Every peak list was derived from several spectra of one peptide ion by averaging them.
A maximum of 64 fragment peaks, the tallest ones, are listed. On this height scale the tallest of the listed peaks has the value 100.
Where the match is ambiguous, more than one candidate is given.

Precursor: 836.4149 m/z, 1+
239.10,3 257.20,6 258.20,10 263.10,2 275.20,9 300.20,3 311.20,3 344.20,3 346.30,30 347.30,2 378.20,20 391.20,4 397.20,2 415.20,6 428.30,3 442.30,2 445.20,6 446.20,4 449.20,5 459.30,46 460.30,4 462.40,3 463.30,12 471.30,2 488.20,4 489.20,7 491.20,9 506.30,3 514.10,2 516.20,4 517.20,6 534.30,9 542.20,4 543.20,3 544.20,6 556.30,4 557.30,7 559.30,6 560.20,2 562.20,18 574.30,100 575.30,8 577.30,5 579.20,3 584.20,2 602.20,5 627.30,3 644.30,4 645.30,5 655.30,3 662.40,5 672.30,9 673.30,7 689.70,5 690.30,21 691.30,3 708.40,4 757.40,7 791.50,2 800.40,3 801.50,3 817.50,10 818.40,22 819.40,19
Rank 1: FDDIAQK
P(correct): 99%
Share of listed intensity explained: 61%
Cleavages seen: 5 of 6
Species: Escherichia coli
Order taken from the database: F1-D2
Peak identities: y2 at 275.20, y3 at 346.30, y4 at 459.30, y5 at 574.30, b3 at 378.20, b4 at 491.20, b5 at 562.20, b6 at 690.30, y2-NH3 at 258.20, b6-H2O at 672.30, a4 at 463.30, a5 at 534.30, parent-H2O at 818.40, y4 isotope at 460.30, y5 isotope at 575.30, b6 isotope at 691.30

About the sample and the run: The analysed material came from Escherichia coli. Spectra were acquired by CID fragmentation. Fragment m/z values are accurate only to about 0.5.